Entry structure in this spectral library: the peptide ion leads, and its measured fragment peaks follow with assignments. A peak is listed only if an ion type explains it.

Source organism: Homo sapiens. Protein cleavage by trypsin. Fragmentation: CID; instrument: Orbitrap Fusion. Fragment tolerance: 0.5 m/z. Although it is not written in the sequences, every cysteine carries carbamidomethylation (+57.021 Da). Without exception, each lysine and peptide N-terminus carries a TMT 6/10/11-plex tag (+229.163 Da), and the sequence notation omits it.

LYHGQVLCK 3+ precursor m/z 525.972
(464.22, 100) b6 2+
(414.73, 96) b5 2+
(536.21, 61) y2
(649.35, 56) y3
(376.20, 33) y1
(748.33, 20) y4
(537.07, 15) y2 13C
(617.36, 13) y8 2+
(643.29, 12) b3
(600.61, 10) b8 2+
(359.23, 9) y1-NH3
(700.38, 9) b4
Estimated probability: 0.99

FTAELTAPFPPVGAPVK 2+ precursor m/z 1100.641
(1237.63, 100) y10
(963.45, 40) b7
(945.46, 40) b7-H2O
(1207.61, 38) b9
(993.57, 32) y8
(1060.47, 29) b8
(892.55, 20) b6
(572.29, 19) y3
(1308.69, 16) y11
(1238.60, 16) y10 13C
(700.36, 14) y5
(1291.68, 13) y11-NH3
(1628.77, 13) b14
(1409.68, 13) y12
(874.44, 10) b6-H2O
Estimated probability: 0.99